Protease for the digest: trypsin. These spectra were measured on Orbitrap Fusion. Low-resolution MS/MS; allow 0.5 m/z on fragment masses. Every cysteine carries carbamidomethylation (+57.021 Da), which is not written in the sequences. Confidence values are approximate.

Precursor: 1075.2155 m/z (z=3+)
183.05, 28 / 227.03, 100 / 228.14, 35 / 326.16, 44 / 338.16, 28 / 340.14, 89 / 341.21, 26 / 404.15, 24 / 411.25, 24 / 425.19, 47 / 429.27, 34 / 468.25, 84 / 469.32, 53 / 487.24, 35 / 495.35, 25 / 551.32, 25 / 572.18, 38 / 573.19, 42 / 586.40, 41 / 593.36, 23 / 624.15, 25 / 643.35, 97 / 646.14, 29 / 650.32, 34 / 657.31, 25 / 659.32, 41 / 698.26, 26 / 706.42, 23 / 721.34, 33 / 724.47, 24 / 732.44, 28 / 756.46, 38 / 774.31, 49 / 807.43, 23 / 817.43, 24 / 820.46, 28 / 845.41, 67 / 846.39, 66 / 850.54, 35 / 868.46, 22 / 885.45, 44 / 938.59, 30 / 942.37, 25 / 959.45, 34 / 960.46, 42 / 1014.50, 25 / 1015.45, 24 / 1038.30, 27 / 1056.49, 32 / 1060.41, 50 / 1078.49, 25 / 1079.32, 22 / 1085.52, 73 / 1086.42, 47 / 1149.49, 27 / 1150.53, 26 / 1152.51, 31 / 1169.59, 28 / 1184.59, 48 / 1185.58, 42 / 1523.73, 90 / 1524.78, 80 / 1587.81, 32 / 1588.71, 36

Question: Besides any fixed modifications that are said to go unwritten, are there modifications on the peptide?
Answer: Yes, the peptide has oxidation on M26.

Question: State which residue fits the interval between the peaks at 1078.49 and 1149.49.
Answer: Subtraction gives 71.00, which matches the residue mass of alanine (A) (71.04).

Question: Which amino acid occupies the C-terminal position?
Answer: The residue is arginine (R).

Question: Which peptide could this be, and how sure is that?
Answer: DPIVFAMANPIPEIQPELVAEEVAVM(+15.99)ATGR
Confidence: confident

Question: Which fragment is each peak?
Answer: 326.16 b3, 404.15 y4, 425.19 b4, 551.32 y5, 572.18 b5, 643.35 b6, 650.32 y6, 721.34 y7, 774.31 b7, 817.43 a8, 820.46 y8, 845.41 b8, 942.37 b9-NH3, 959.45 b9, 1038.30 b19++, 1056.49 b10, 1078.49 y10, 1149.49 y11, 1152.51 b11-NH3, 1169.59 b11, 1587.81 y15, 1588.71 y15 isotope

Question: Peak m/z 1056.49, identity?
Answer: The peak at m/z 1056.49 is assigned to b10, which represents the first 10 residues (DPIVFAMANP), charge 1+.